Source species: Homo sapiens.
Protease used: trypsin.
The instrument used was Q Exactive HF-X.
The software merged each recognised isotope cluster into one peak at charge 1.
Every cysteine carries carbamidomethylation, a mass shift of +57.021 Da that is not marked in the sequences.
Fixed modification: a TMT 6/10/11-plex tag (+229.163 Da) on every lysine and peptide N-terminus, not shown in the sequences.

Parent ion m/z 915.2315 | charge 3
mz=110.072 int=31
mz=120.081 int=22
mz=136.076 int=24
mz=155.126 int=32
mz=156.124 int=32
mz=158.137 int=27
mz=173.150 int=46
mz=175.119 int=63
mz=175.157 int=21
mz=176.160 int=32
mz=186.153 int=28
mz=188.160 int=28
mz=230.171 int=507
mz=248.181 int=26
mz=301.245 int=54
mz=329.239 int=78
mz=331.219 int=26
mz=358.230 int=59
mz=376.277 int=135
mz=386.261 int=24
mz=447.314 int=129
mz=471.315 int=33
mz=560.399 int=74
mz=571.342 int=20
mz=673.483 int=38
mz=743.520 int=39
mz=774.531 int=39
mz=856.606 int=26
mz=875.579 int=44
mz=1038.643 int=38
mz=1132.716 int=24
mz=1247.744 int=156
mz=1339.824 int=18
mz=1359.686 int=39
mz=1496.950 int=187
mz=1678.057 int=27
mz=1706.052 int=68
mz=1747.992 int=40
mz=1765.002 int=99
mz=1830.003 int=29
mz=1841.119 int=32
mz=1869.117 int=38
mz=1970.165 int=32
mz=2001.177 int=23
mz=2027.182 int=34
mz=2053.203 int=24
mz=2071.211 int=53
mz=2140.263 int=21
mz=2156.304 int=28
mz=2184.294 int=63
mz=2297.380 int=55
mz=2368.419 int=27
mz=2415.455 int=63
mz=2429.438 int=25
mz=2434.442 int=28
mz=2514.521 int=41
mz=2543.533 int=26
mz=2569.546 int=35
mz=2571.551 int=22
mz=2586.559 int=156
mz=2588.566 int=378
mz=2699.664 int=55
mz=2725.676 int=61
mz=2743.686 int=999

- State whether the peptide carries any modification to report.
  Negative.

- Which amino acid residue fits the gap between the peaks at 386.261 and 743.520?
  The two peaks differ by 357.259; this matches lysine (K) with a TMT 6/10/11-plex tag, residue mass 357.258.

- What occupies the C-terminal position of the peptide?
  Lysine (K).

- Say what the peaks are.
  120.081 immonium F; 136.076 immonium Y; 230.171 tag ion; 301.245 a(1); 329.239 b(1); 376.277 y(1); 386.261 b(2); 447.314 y(2); 560.399 y(3); 673.483 y(4); 743.520 b(3); 774.531 y(5); 856.606 b(4); 875.579 y(6); 1038.643 y(7); 1132.716 b(6); 1247.744 b(7); 1496.950 y(9); 1678.057 a(9); 1706.052 b(9); 1841.119 a(10); 1869.117 b(10); 1970.165 b(11); 2001.177 y(13); 2053.203 b(12)-18; 2071.211 b(12); 2156.304 a(13); 2184.294 b(13); 2297.380 b(14); 2368.419 b(15); 2415.455 y(15); 2743.686 precursor

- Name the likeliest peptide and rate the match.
  VGKLFEDTKYTTLIAK
Posterior probability: 99%
Alternative assignments: -

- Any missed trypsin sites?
  No cut occurred after K3 and K9, so the count is 2.